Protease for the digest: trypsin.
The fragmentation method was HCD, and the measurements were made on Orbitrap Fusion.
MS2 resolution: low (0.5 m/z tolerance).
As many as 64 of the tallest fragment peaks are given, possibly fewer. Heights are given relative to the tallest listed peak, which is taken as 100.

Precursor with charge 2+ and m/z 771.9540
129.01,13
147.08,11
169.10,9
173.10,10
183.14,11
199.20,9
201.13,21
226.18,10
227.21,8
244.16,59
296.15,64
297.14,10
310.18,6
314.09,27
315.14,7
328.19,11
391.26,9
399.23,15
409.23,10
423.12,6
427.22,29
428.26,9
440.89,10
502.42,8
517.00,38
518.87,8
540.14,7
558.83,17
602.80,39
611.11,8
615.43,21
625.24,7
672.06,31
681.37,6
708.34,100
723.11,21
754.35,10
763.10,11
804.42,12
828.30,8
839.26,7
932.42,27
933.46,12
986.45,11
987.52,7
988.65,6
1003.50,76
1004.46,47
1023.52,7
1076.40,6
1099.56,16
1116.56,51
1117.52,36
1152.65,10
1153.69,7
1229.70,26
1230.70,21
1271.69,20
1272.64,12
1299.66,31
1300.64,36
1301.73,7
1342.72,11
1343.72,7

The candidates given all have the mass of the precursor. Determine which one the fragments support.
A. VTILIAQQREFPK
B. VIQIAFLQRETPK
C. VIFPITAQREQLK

The answer is A. Series b and y, matched ions: 21 for A, 4 for B and 2 for C.

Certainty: 0.99
Assigned peaks: 1003.50 -> y_8+, 296.15 -> b_3-H2O+, 244.16 -> y_2+, 1116.56 -> y_9+, 1004.46 -> y_8+ iso1, 1117.52 -> y_9+ iso1, 1299.66 -> b_11+, 672.06 -> y_11++, 427.22 -> b_4+, 932.42 -> y_7+, 314.09 -> b_3+, 1229.70 -> y_10+, 1230.70 -> y_10+ iso1, 201.13 -> b_2+, 615.43 -> y_10++, 1271.69 -> a_11+, 558.83 -> y_9++, 1099.56 -> y_9-NH3+, 399.23 -> a_4+, 129.01 -> y_1-H2O+, 933.46 -> y_7+ iso1, 804.42 -> y_6+, 147.08 -> y_1+, 986.45 -> y_8-NH3+, 1342.72 -> y_11+, 763.10 -> p-H2O++, 183.14 -> b_2-H2O+, 173.10 -> a_2+, 409.23 -> b_4-H2O+, 226.18 -> y_2-H2O+, 1152.65 -> b_10+, 391.26 -> y_3+, 428.26 -> b_4+ iso1, 502.42 -> y_8++, 1153.69 -> b_10+ iso1, 1343.72 -> y_11+ iso1, 1023.52 -> b_9+, 987.52 -> y_8-NH3+ iso1